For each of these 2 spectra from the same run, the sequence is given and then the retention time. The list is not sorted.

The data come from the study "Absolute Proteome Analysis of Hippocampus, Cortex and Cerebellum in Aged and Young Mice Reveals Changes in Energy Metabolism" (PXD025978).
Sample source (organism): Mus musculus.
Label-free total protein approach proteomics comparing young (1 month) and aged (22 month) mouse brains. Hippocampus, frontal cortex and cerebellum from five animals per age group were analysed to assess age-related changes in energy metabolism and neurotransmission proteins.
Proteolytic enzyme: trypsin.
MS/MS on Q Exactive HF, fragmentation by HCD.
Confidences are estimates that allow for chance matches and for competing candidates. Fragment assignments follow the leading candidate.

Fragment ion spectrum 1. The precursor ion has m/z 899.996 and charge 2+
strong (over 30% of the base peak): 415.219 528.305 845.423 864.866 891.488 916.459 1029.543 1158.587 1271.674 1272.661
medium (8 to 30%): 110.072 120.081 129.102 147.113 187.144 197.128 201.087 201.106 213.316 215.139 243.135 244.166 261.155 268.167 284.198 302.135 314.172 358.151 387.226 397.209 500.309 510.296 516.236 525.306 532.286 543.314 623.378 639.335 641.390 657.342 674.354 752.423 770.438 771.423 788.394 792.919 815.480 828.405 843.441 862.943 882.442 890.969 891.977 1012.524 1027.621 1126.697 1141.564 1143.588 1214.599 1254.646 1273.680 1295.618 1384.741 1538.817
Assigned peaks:
916.459 y_9+
845.423 y_8+
1271.674 y_12+
415.219 b_4+
1158.587 y_11+
1029.543 y_10+
528.305 b_5+
215.139 b_2+
147.113 y_1+
770.438 b_7+
261.155 y_2+
1384.741 y_13+
788.394 y_7+
268.167 b_3-H2O+
302.135 internal TAE
129.102 y_1-H2O+
510.296 b_5-H2O+
500.309 a_5+
197.128 b_2-H2O+
314.172 internal AEI
828.405 y_8-NH3+
792.919 y_15++
641.390 b_6+
1012.524 y_10-NH3+
387.226 a_4+
843.441 y_16++
397.209 b_4-H2O+
243.135 internal EI
1538.817 b_15+
1254.646 y_12-NH3+
623.378 b_6-H2O+
890.969 precursor-H2O++
752.423 b_7-H2O+
1141.564 y_11-NH3+
201.087 internal AE
532.286 y_4+
187.144 a_2+
674.354 y_6+
Putative peptide: LTAEILELAGNAARDNK
Est. probability: 90%
Retention time: 83.2 min

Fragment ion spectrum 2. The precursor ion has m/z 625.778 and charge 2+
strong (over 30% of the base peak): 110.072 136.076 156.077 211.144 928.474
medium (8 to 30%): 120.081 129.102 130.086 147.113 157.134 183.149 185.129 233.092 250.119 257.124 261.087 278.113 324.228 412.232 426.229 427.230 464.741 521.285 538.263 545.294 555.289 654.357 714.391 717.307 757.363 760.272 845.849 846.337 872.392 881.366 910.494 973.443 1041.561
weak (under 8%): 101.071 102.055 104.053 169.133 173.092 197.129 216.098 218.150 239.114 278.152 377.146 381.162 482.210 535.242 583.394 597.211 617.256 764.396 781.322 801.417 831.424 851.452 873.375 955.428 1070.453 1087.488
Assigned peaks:
136.076 Y immonium
110.072 H immonium
156.077 y_1+
278.113 b_2+
973.443 y_9+
257.124 y_2+
427.230 y_4+
538.263 y_5-NH3+
757.363 y_7+
261.087 b_2-NH3+
872.392 y_8+
654.357 y_6+
555.289 y_5+
250.119 a_2+
535.242 y_10-H2O++
1087.488 y_10+
216.098 internal NT
278.152 y_5++
101.071 Q immonium
1070.453 y_10-NH3+
955.428 y_9-H2O+
239.114 y_2-H2O+
Putative peptide: YNTDCVQGLTH
Est. probability: 99%
Retention time: 51.9 min